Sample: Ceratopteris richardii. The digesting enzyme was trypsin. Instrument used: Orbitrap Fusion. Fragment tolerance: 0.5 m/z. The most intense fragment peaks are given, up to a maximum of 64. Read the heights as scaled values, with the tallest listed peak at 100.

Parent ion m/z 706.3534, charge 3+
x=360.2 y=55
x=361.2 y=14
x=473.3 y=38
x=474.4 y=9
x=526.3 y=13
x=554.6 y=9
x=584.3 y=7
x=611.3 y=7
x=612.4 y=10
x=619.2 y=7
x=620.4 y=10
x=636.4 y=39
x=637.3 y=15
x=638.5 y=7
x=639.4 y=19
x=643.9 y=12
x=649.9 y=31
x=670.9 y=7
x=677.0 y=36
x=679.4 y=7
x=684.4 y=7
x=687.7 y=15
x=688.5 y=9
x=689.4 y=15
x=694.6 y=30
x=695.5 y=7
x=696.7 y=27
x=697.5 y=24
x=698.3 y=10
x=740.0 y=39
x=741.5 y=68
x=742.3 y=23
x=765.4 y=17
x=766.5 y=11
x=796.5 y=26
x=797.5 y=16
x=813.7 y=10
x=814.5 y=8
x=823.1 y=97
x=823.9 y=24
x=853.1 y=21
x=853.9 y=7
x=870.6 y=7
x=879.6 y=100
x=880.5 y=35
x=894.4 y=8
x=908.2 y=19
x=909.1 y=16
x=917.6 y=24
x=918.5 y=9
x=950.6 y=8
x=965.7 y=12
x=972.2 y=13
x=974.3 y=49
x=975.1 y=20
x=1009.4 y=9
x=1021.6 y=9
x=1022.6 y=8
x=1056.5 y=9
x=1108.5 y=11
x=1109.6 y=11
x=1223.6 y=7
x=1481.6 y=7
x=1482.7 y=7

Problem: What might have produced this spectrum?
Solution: AVIEILSSHASDEEYLGQR [0.99]

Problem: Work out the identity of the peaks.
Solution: 360.2 is y3; 361.2 is y3 iso1; 473.3 is y4; 474.4 is y4 iso1; 526.3 is b5; 584.3 is y10 2+; 612.4 is b12 2+; 636.4 is y5; 637.3 is y5 iso1; 639.4 is b6; 643.9 is y11-H2O 2+ or y17-H2O 3+; 649.9 is y17 3+; 677.0 is b13 2+; 696.7 is y12 2+; 740.0 is y13 2+; 741.5 is b14 2+; 765.4 is y6; 766.5 is y6 iso1; 796.5 is y14 2+; 823.1 is b15 2+; 853.1 is y15 2+; 870.6 is b16-H2O 2+; 879.6 is b16 2+; 894.4 is y7; 908.2 is b17 2+; 917.6 is y16 2+; 950.6 is b9; 972.2 is b18 2+; 974.3 is y17 2+; 1009.4 is y8; 1021.6 is b10; 1022.6 is b10 iso1; 1108.5 is b11; 1223.6 is b12; 1481.6 is b14; 1482.7 is b14 iso1

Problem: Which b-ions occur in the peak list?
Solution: b5, b6, b9, b10, b11, b12, b13, b14, b15, b16, b17 and b18.

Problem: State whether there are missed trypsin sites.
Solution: No.